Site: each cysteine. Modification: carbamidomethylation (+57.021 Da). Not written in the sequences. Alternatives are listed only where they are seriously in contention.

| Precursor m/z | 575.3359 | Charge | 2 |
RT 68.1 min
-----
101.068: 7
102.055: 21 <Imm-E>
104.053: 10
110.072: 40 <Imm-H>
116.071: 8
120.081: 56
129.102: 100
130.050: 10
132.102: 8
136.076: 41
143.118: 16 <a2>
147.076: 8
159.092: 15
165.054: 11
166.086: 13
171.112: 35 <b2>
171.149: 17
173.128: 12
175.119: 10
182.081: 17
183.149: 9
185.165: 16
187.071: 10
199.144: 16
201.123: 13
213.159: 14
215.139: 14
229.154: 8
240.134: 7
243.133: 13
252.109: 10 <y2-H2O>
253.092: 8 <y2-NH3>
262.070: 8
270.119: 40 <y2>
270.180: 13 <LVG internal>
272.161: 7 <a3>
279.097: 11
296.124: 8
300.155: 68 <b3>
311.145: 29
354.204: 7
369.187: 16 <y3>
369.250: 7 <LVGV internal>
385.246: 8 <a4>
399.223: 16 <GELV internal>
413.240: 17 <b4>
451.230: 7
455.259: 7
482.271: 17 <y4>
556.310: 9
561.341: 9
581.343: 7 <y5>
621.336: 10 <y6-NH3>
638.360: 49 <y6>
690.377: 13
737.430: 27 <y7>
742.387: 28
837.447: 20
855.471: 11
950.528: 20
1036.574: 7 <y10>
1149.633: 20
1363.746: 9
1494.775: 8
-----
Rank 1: IGELVGVLVNH
Confidence: 0.99
PTMs: none
Molecular formula: C52H88N14O15
Precursor error: +1.6 ppm
Share of listed intensity explained: 39%
Backbone bonds with an ion: 9 of 10
Source protein: Unconventional myosin-Id (Myo1d, Q5SYD0)
Precursor neutral mass: 1148.657 Da
Order not shown by the fragments: N10-H11

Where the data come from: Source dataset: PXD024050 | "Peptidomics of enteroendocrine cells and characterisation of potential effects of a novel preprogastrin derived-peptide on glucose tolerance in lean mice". Taxonomy: Mus musculus. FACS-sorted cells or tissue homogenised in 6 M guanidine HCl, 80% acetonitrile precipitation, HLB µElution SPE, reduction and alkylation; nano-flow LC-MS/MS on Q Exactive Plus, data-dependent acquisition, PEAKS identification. Protease digestion: not performed.